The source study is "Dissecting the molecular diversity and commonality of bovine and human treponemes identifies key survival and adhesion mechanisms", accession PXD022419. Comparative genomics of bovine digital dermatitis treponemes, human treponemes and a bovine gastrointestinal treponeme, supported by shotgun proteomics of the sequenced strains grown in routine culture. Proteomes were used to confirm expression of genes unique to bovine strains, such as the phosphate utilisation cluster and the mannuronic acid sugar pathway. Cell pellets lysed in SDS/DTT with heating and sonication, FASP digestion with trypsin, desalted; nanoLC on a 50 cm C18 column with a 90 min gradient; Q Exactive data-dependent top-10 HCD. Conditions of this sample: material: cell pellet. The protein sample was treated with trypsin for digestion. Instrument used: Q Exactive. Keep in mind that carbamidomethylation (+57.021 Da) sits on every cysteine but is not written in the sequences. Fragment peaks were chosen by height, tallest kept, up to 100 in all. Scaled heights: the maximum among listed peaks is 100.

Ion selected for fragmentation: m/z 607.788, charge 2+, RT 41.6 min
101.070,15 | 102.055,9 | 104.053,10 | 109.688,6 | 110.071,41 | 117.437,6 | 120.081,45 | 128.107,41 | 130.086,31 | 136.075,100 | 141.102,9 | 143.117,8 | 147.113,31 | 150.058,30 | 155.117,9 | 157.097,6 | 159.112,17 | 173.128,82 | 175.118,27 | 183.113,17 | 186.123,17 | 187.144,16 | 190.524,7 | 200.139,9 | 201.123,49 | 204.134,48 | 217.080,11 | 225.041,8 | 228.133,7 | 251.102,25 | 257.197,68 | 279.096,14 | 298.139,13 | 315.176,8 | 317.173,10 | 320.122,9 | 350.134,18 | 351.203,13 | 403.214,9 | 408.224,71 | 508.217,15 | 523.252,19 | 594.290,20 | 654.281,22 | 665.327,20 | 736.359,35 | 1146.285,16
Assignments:
- 120.081: imm. F
- 130.086: y1-NH3
- 136.075: imm. Y
- 147.113: y1
- 173.128: a2
- 183.113: b2-H2O
- 186.123: y2-H2O
- 201.123: b2
- 204.134: y2
- 217.080: int TD
- 251.102: int DY-CO
- 279.096: int DY
- 298.139: b3-H2O
- 320.122: int N[Deamidated]GF
- 350.134: int DYA
- 351.203: y3
- 408.224: y4
- 523.252: y5
- 594.290: y6
- 665.327: y7
- 736.359: y8
Call: VTDYAAAN[Deamidated]GFGK, confident
Calculated monoisotopic mass: 1213.5615 Da
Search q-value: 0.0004